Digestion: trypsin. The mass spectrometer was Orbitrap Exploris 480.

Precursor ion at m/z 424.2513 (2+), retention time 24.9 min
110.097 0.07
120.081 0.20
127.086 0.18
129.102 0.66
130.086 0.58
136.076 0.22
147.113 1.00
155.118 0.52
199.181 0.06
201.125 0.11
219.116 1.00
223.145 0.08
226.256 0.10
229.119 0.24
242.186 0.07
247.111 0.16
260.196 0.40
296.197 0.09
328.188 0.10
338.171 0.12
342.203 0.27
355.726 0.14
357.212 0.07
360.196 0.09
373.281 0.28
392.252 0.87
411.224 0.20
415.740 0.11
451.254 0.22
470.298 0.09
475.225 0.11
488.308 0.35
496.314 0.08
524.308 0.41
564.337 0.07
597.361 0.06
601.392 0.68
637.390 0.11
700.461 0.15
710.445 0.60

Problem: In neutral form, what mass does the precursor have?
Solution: Using (m/z − 1.00728) × 2, the mass is 846.488 Da.

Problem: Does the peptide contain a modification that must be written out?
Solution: Yes, the following: oxidation on M1.

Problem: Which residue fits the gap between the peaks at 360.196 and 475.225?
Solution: Gap: 115.029 | Match: aspartate (D) | Residue mass: 115.027

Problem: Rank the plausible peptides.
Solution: M[Oxidation]VLDLLK
Chance of being right: 99%

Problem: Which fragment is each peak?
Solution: 129.102 (y1-H2O), 130.086 (y1-NH3), 147.113 (y1), 201.125 (int. LD-CO), 219.116 (a2), 229.119 (int. LD), 242.186 (y2-H2O), 247.111 (b2), 260.196 (y2), 296.197 (b3-CH4SO), 328.188 (int. VLD), 342.203 (int. LDL), 360.196 (b3), 373.281 (y3), 392.252 (p-CH4SO++), 411.224 (b4-CH4SO), 415.740 (p-NH3++), 470.298 (y4-H2O), 475.225 (b4), 488.308 (y4), 524.308 (b5-CH4SO), 601.392 (y5), 637.390 (b6-CH4SO), 700.461 (y6)

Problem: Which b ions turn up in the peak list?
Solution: b2, b3 and b4.

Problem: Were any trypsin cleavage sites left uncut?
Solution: No missed sites.

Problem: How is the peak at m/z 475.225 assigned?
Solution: The peak at m/z 475.225 is assigned to b4, which represents the first 4 residues (MVLD), charge 1+.